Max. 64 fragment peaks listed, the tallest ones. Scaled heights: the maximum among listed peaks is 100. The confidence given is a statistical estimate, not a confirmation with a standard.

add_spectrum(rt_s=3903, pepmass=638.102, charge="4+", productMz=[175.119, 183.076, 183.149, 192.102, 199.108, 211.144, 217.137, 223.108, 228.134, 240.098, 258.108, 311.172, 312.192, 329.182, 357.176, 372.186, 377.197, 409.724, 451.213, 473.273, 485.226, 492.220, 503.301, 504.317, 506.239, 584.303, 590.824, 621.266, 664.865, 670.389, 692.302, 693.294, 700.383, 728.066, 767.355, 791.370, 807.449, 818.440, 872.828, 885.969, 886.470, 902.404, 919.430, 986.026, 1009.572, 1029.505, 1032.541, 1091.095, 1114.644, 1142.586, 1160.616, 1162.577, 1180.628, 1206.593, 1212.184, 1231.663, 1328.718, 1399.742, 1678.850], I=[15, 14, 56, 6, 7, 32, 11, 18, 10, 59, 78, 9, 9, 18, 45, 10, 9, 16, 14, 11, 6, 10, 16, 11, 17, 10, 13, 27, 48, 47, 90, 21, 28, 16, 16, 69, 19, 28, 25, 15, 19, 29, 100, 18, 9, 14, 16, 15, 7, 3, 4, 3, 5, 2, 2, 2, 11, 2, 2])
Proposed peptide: SAPLPLTVEELAPAKGITEEPMKK
Conf.: 0.90
Lower-ranked matches: none
Chemical formula: C114H193N27O36S; Explained intensity: 16%; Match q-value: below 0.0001; Protein's organism: Mus musculus; Measured neutral mass: 2548.379 Da; Order not fixed by the main ion series: S1-L4, P5-L6, T7-V8, E9-L11, A14-K15, G16-E20, P21-K24
Fragment annotation: 664.865 is y12++; 700.383 is y13++; 886.470 is y16++ isotope; 986.026 is y18++; 1032.541 is y9; 503.301 is y4; 885.969 is y16++; 1091.095 is y20++; 1328.718 is y12; 228.134 is a3; 1231.663 is y11

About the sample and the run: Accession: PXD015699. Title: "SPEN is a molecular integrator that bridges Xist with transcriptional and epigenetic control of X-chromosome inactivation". The material is from Mus musculus. The sample: material: nuclear extract; extract: GFP-trap immunoprecipitate. Peptides were generated by digestion with trypsin. Instrument = Q Exactive HF-X; fragmentation = HCD.